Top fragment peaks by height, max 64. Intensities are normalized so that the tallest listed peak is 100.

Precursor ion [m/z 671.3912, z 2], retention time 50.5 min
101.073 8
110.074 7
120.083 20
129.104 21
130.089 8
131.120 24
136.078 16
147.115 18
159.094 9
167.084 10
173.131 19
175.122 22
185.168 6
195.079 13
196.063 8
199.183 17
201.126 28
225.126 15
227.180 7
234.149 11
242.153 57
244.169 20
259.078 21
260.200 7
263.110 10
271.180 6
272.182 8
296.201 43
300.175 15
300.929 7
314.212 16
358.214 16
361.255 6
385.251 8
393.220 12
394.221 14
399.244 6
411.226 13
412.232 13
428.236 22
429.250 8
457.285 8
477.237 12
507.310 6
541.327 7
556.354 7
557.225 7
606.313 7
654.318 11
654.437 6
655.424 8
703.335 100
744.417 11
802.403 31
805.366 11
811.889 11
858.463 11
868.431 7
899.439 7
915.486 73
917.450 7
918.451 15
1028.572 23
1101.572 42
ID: LSIIGNGMVVNPK (confidence 0.99)
Molecular formula: C59H104N16O17S
Theoretical neutral mass: 1340.7486 Da
Cleavages seen: 10 of 12
Precursor neutral mass: 1340.768 Da
Stretches of unproven order: L1-S2, G7-M8
Peak identities: y1-H2O+ at 129.104 | y1-NH3+ at 130.089 | y1+ at 147.115 | a2+ at 173.131 | b2+ at 201.126 | y2+ at 244.169 | b3-H2O+ at 296.201 | b3+ at 314.212 | y3+ at 358.214 | y4+ at 457.285 | y5+ at 556.354 | y7+ at 744.417 | y8+ at 858.463 | y9+ at 915.486 | y10+ at 1028.572
Likely also present: LQWLVPESNEK (2+, m/z 671.86): b2+ at 242.153 | b3+ at 428.236 | y4+ at 477.237 | y6+ at 703.335 | y7+ at 802.403 | y9+ at 1101.572

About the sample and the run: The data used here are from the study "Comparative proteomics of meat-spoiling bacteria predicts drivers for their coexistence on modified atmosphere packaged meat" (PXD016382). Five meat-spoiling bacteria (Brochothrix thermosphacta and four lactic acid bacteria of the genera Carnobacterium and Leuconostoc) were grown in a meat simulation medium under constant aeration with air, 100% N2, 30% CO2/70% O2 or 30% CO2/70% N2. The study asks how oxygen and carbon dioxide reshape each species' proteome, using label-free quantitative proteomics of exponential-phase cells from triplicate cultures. Sample conditions: material: bacterial cells; medium: meat simulation medium; time: exponential growth phase. Enzymatic digestion was performed using trypsin. Tandem mass spectra were obtained on Q Exactive HF-X by means of HCD fragmentation.